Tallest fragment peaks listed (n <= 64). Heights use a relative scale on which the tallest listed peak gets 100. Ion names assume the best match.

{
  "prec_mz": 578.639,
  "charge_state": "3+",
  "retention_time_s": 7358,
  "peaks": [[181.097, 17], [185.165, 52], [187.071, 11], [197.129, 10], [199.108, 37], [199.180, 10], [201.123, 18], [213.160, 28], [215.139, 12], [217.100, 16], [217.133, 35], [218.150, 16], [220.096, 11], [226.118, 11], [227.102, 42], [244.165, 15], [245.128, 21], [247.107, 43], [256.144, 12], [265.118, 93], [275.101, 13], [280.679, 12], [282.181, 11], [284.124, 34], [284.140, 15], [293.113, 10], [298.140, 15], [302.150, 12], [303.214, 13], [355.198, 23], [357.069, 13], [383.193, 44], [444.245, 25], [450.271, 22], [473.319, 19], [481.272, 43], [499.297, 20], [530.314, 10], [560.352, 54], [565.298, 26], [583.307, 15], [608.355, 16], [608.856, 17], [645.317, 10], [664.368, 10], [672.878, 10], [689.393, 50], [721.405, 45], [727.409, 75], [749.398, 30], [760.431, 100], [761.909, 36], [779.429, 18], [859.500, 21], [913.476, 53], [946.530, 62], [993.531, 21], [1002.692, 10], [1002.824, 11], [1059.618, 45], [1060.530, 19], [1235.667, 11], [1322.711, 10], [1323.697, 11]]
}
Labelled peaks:
- 265.118: a2
- 275.101: b2-H2O
- 280.679: y5^2+
- 284.124: int(PEG)
- 293.113: b2
- 303.214: y2
- 383.193: int(PEGV)
- 473.319: y4
- 481.272: y14^3+
- 530.314: y10^2+
- 560.352: y5
- 583.307: int(PEGVLS)
- 608.355: y12^2+
- 608.856: y12^2+ isotope
- 664.368: y13-NH3^2+
- 672.878: y13^2+
- 689.393: y6
- 721.405: y14^2+
- 760.431: y7
- 859.500: y8
- 946.530: y9
- 1059.618: y10
Match: EYPEGVLSVAESGLKR, 0.99
Modified residues: none; Explained intensity: 45%; Protein: Indole-3-glycerol phosphate synthase (trpC, Q8KBW1)
Probable second peptide in the scan: IVSISNKDVTIDVGFK (3+), giving b2 213.160, y4 450.271, y5 565.298, y7 779.429, y9 993.531, y11 1235.667

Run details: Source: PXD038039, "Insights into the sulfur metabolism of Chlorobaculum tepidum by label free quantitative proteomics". Organism of origin: Chlorobaculum tepidum TLS. Recorded for this sample: material: whole cell lysate; time: 40 hours post incubation. The peptides come from proteins digested with trypsin. The peptide ions were fragmented by HCD.